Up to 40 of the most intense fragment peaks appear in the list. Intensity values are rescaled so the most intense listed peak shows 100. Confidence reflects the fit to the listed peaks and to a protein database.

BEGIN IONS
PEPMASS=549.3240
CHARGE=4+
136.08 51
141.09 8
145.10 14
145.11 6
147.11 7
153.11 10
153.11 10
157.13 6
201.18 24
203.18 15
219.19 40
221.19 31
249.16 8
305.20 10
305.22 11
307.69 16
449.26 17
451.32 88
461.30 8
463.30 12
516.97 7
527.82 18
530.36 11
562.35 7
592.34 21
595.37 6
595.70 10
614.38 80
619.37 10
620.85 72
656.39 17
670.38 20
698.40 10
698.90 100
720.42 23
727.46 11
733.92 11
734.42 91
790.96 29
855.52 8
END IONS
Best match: (itraq8)-TSK(itraq8)EEGVGALYK(itraq8) (prob. 99%)
Monoisotopic mass: 2193.2773 Da; Mass error: -4.7 ppm; Intensity explained: 67%; Bond coverage: 9 of 11; Measured neutral mass: 2193.267 Da
Matched peaks: imm(Y) 136.08, cleaved tag 305.22, y2^2 307.69, y1 451.32, b3^2 463.30, b4^2 527.82, K(itraq8)E internal 562.35, b5^2 592.34, y2 614.38, b6^2 620.85, b7^2 670.38, b8^2 698.90, y3 727.46, b9^2 734.42, b10^2 790.96, y5 855.52

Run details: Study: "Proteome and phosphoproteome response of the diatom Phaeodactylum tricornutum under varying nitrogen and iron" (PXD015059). Source species: Phaeodactylum tricornutum. Recorded for this sample: material: cells; fraction: fraction 3. Spectra were acquired on LTQ Orbitrap Velos.